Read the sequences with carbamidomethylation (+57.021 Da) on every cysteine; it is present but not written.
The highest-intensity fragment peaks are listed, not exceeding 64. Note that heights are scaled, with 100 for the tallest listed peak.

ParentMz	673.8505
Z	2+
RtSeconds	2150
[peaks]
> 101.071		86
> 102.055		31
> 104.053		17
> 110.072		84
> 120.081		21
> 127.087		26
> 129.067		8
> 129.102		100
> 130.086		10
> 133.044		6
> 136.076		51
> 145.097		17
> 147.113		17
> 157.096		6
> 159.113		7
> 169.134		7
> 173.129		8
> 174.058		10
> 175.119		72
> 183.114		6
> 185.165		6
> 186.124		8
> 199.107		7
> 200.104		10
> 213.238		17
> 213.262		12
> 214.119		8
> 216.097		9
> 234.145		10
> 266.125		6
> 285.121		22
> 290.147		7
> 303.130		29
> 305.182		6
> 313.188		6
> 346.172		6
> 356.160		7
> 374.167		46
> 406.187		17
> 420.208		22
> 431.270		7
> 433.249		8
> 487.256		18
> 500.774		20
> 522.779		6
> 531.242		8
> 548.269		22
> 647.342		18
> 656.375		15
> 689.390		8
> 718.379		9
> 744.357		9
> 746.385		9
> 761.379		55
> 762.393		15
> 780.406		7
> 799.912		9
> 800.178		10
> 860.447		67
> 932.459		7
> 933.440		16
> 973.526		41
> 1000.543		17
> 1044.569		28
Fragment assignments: 147.11 = y1 +K, 234.15 = y2 +S, 305.18 = y3 +A, 420.21 = y4 +D, 548.27 = y5 +Q, 647.34 = y6 +V, 761.38 = y7 +N, 860.45 = y8 +V, 973.53 = y9 +L, 1044.57 = y10 +A, 303.13 = b3 +SSQ, 374.17 = b4 +A, 487.26 = b5 +L, 129.10 = y1-H2O, 130.09 = y1-NH3, 531.24 = y5-NH3, 744.36 = y7-NH3, 285.12 = b3-H2O, 356.16 = b4-H2O, 346.17 = a4, 313.19 = int. QAL, 101.07 = immonium Q
Sequences that fit:
1. SSQALVNVQDASK - 0.99
Elemental formula: C55H95N17O22; Precursor error: +2.0 ppm; Intensity explained: 49%; Backbone bonds with an ion: 10 of 12; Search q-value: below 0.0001; Source protein: Huntingtin interacting protein 1 (DPMN_011321, A0A9D4N3U3); Location: 992-1004; Taxon: Dreissena polymorpha; Neutral mass: 1345.686 Da; Order taken from the database: S1-Q3

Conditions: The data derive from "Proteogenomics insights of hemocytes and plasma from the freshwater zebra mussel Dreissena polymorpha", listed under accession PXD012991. Taxon: Dreissena polymorpha. The digest was prepared with trypsin. What were the spectra measured on? Q Exactive.